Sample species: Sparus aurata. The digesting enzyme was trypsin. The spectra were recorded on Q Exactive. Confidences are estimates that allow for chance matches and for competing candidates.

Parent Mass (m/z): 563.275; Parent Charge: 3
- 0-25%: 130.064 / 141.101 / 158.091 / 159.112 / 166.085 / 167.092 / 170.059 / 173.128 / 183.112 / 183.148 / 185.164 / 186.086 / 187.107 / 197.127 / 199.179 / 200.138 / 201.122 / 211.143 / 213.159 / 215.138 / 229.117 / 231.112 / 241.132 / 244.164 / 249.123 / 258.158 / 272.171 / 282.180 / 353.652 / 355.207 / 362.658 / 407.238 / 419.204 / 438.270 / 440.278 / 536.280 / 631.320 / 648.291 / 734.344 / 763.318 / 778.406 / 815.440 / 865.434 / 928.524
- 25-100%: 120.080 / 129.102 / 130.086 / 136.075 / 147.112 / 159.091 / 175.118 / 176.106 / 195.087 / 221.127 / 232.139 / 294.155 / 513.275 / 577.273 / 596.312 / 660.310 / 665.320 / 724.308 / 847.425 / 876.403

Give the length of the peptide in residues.
The peptide is 15 residues long.

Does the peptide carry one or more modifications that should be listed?
Yes. Mods: oxidation on M10 and oxidation on M14.

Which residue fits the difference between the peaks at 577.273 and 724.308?
The match is methionine (M) with oxidation: gap 147.035, residue mass 147.035.

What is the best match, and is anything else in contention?
#1 GHVIEEISVM(ox)GTPM(ox)R | 99%

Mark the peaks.
175.118 y(1), 419.204 y(3), 577.273 y(5), 724.308 y(6), 362.658 y(6)²⁺, 195.087 b(2), 294.155 b(3), 407.238 b(4), 536.280 b(5), 665.320 b(6), 778.406 b(7), 865.434 b(8), 158.091 y(1)-NH3, 355.207 y(3)-CH4SO, 513.275 y(5)-CH4SO, 660.310 y(6)-CH4SO, 353.652 y(6)-H2O²⁺, 847.425 b(8)-H2O, 167.092 a(2)

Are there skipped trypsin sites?
Count: 0.

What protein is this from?
Elongation factor 2 (A0A1S6JYU2), residues 726 to 740 (other genes whose proteins hold it: 1).

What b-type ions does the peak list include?
b2, b3, b4, b5, b6, b7 and b8.